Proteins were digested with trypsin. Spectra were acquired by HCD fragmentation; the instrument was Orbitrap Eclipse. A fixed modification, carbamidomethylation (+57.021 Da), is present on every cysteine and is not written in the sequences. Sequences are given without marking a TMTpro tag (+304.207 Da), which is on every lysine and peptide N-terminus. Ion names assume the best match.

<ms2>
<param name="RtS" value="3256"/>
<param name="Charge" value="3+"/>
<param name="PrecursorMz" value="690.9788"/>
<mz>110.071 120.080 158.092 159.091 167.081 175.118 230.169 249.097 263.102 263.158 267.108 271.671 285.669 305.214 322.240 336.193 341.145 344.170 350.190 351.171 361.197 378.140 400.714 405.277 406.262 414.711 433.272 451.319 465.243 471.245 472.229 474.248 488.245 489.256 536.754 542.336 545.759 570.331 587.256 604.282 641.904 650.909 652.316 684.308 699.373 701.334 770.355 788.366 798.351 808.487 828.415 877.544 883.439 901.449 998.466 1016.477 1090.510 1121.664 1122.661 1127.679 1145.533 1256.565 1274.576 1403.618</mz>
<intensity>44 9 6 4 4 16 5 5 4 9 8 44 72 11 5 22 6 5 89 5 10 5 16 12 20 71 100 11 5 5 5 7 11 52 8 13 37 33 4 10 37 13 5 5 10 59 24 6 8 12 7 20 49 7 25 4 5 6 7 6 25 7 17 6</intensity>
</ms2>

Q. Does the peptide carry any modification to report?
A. Yes, this peptide carries phosphorylation on S8.

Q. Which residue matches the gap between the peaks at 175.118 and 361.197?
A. Taking the difference yields 186.079, in agreement with tryptophan (W), residue mass 186.079.

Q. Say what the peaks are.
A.
175.118 → y1+ +R
361.197 → y2+ +W
489.256 → y3+ +Q
604.282 → y4+ +D
701.334 → y5+ +P
351.171 → y5++
433.272 → b1+ +Q
570.331 → b2+ +H
285.669 → b2++
699.373 → b3+ +E
350.190 → b3++
828.415 → b4+ +E
414.711 → b4++
488.245 → b5++ +F
1090.510 → b6+ +D
545.759 → b6++
158.092 → y1-NH3+
344.170 → y2-NH3+
471.245 → y3-H2O+
472.229 → y3-NH3+
587.256 → y4-NH3+
684.308 → y5-NH3+
770.355 → y6-H3PO4+
883.439 → y7-H3PO4+
998.466 → y8-H3PO4+
1145.533 → y9-H3PO4+
1274.576 → y10-H3PO4+
1403.618 → y11-H3PO4+
536.754 → b6-H2O++
405.277 → a1+
542.336 → a2+
249.097 → internal-HE-H2O
263.102 → internal-FD
267.108 → internal-HE
341.145 → internal-PDQ
378.140 → internal-LS(ph)P
110.071 → immonium H
120.080 → immonium F
159.091 → immonium W
305.214 → cleaved tag

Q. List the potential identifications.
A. QHEEFDLS(ph)PDQWR
Chance of being right: 99%

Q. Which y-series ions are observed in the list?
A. y1, y2, y3, y4 and y5.

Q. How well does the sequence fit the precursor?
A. The calculated m/z equals 690.9796; accordingly, the error equals -1.1 ppm.